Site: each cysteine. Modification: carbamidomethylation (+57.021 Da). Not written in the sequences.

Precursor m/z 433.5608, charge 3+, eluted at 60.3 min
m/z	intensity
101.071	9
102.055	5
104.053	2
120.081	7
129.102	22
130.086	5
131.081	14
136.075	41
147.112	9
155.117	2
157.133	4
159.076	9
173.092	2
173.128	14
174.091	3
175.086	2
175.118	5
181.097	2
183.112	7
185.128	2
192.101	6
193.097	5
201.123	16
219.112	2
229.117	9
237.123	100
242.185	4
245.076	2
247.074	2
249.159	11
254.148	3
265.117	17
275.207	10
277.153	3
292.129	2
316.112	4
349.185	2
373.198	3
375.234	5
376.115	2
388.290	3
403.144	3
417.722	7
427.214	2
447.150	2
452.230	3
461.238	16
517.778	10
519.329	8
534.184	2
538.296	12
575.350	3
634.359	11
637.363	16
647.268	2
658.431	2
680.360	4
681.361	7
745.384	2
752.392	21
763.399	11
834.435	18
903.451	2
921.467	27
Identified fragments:
102.055: immonium E
104.053: immonium M
129.102: y1-H2O
130.086: y1-NH3
131.081: int SA-CO
136.075: immonium Y
147.112: y1
159.076: int SA
173.128: int LS-CO
183.112: int LS-H2O
201.123: int LS
237.123: a2
242.185: int LK
245.076: int ED
247.074: int DM
249.159: int YL-CO
265.117: b2
275.207: y2
277.153: int YL
316.112: int AED
373.198: y6-H2O^2+
376.115: int EDM
388.290: y3
403.144: int SAED
417.722: y7^2+
447.150: int AEDM
452.230: y8-H2O^2+
461.238: y8^2+
517.778: y9^2+
519.329: y4
634.359: y5
745.384: y6-H2O
763.399: y6
834.435: y7
903.451: y8-H2O
921.467: y8
Peptide candidates: {"TYLSAEDMLKK": "99%"}
Elemental formula: C57H95N13O19S | Theoretical neutral mass: 1297.6588 Da | Precursor mass error: +1.4 ppm | Backbone bonds with an ion: 9 of 10 | Protein: NmrA-like domain-containing protein (AXG93_1487s1260, A0A176WN54) | Taxon: Marchantia polymorpha | Observed mass: 1297.661 Da | Residues whose order the peaks leave open: T1-Y2

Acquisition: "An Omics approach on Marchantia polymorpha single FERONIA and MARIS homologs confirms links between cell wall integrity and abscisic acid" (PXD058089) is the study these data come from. The sample derives from Marchantia polymorpha. The sample: run type: fraction series; material: thallus with rhizoids; pooled conditions: Tak-1, Tak-2, Mpfer-1, Mpmri-1; extract: strong cation exchange fractionation; fraction: SCX fraction 8. Proteolysis: trypsin. Spectra from Q Exactive Plus, fragmentation method HCD.